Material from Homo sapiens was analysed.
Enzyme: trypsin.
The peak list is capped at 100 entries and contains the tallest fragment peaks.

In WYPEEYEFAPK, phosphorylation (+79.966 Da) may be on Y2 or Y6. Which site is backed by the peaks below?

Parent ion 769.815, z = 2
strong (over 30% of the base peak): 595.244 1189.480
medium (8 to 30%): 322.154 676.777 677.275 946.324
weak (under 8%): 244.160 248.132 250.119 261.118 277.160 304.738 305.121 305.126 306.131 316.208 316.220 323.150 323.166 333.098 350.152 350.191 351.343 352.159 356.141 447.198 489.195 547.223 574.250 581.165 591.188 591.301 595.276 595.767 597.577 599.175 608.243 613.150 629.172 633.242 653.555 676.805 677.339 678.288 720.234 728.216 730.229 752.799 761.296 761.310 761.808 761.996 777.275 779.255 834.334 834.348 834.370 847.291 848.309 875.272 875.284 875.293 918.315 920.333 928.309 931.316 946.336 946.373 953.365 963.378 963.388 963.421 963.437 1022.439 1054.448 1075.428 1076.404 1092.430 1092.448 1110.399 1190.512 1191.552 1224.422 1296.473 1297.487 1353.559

Checked against y9^2+ at 595.244, y7 at 963.388 and y9 at 1189.480: Y6 fits, no fit for Y2. Site assignment: Y6 (WYPEEY[Phospho]EFAPK).

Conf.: 99%
Peak assignments: 322.154 -> a2, 350.152 -> b2, 447.198 -> b3, 591.188 -> internal-Y[Phospho]EFA, 595.244 -> y9^2+, 599.175 -> internal-PEEY[Phospho], 676.777 -> y10^2+, 677.275 -> y10^2+ M+1, 728.216 -> internal-PEEY[Phospho]E, 761.296 -> prec-NH3^2+, 834.348 -> y6, 875.284 -> internal-PEEY[Phospho]EF, 946.373 -> y7-NH3, 963.388 -> y7, 1092.430 -> y8, 1189.480 -> y9, 1224.422 -> b8